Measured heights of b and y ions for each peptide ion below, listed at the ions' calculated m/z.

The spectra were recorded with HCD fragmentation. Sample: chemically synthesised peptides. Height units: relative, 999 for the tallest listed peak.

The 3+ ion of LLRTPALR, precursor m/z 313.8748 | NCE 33
175.119 749 y1
192.142 10 b3++
228.650 60 y4++
288.203 200 y2
357.224 240 y6++
359.240 280 y3
383.277 100 b3
413.767 999 y7++
456.293 430 y4
484.324 80 b4
557.341 280 y5
652.414 130 b6

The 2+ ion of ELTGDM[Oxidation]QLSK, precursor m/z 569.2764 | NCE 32
147.113 240 y1
234.145 619 y2
243.134 360 b2
344.182 10 b3
347.229 210 y3
369.179 20 y6++
397.689 90 y7++
448.213 529 y8++
475.287 110 y4
622.323 330 y5
737.350 320 y6
794.371 919 y7
895.419 999 y8
1008.503 20 y9

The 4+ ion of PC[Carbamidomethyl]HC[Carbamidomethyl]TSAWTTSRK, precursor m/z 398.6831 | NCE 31
147.113 50 y1
195.627 20 y3++
198.078 170 b3++
246.150 100 y4++
258.091 70 b2
278.094 70 b4++
296.674 70 y5++
303.214 50 y2
328.618 110 b5++
372.134 170 b6++
389.714 60 y6++
390.246 509 y3
395.150 200 b3
407.652 90 b7++
425.233 50 y7++
468.749 60 y8++
491.294 999 y4
498.891 20 y12+++
500.692 30 b8++
519.272 30 y9++
555.180 50 b4
592.341 619 y5
599.288 20 y10++
656.228 30 b5
743.260 60 b6
778.421 90 y6
814.297 180 b7
849.458 30 y7
936.490 20 y8

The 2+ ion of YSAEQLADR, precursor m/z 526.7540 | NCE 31
175.119 130 y1
251.103 360 b2
290.146 70 y2
322.140 50 b3
361.183 250 y3
366.188 30 y6++
401.706 60 y7++
445.222 20 y8++
451.182 60 b4
474.267 370 y4
579.241 40 b5
602.326 480 y5
731.368 470 y6
802.405 999 y7
889.437 719 y8